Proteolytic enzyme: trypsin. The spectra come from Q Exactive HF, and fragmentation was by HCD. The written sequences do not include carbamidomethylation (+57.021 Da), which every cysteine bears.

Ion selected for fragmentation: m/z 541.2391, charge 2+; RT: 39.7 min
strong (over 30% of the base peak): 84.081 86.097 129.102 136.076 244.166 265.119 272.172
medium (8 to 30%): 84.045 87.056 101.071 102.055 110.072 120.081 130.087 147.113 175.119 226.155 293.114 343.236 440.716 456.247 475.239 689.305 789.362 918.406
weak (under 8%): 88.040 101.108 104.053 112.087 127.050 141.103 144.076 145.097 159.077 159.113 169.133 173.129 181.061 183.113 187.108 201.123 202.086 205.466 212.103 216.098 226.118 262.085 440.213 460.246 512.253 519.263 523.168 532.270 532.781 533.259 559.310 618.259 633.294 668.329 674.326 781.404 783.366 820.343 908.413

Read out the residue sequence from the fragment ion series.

The neutral mass is 1080.464 Da for the 2+ precursor at m/z 541.2391.

y-ion series, C-terminus onward, starting at 19.018 (water plus a proton):
y1 147.113: +128.095 = K
y2 244.166: +97.053 = P
y4 460.246: +216.080 = tentatively D + T, or E + S, order unknown
y5 559.310: +99.064 = V
y7 789.362: +230.052 = a mass that would fit D + D
y8 918.406: +129.044 = E
MH+ minus the last y ion: 163.06 = Y

b series read N-terminus first; origin at a proton (1.007):
b2 293.114: +292.107 = tentatively E + Y, order unknown
b4 523.168: +230.054 = a mass that would fit D + D

Partial sequence: YE<gap 230.054>V<gap 216.080>PK.

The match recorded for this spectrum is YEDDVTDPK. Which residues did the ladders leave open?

The gap of 230.054 is DD, calculated 230.054.
The gap of 216.080 is TD, calculated 216.075.
The peptide's calculated mass is 1080.461 Da.

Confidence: almost certain
Explained peaks:
136.076	immonium Y
244.166	y2
129.102	y1-H2O
265.119	a2
84.081	immonium K-NH3
147.113	y1
789.362	y7
130.087	y1-NH3
84.045	immonium E-H2O
293.114	b2
102.055	immonium E
226.155	y2-H2O
918.406	y8
88.040	immonium D
460.246	y4
559.310	y5
523.168	b4
101.108	immonium K